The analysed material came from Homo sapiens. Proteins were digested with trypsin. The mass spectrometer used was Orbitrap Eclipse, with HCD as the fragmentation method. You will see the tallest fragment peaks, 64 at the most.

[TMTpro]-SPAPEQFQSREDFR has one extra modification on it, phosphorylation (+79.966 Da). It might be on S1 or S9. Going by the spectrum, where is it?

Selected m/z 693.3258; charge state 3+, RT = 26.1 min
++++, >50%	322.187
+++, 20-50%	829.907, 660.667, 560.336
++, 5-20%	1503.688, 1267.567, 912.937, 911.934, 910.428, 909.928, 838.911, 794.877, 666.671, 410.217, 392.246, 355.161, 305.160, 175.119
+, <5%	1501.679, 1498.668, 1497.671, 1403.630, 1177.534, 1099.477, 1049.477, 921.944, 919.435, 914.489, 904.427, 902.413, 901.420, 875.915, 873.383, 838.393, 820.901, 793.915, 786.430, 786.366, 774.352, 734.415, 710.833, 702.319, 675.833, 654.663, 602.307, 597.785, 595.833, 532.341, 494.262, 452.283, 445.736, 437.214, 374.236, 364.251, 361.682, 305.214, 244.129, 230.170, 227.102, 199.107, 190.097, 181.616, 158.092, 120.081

S9 carries the modification: [TMTpro]-SPAPEQFQS[Phospho]REDFR. There is a fit between b1 at 392.246, b3 at 560.336 and b5 at 786.430 and S9, and none between b1 at 392.246, b3 at 560.336 and b5 at 786.430 and S1.

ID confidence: very strong, 99%
Assignments: 175.119 is y1, 322.187 is y2, 437.214 is y3, 361.682 is y5 2+, 392.246 is b1, 560.336 is b3, 786.430 is b5, 914.489 is b6, 158.092 is y1-NH3, 305.160 is y2-NH3, 919.435 is y7-H3PO4, 597.785 is y9-H3PO4 2+, 710.833 is y11-H3PO4 2+, 794.877 is y13-H3PO4 2+, 829.907 is b12-H3PO4 2+, 364.251 is a1, 532.341 is a3, 660.667 is p-H3PO4 3+, 199.107 is PE-CO internal, 227.102 is PE internal, 355.161 is PEQ internal, 120.081 is F immonium, 305.214 is cleaved tag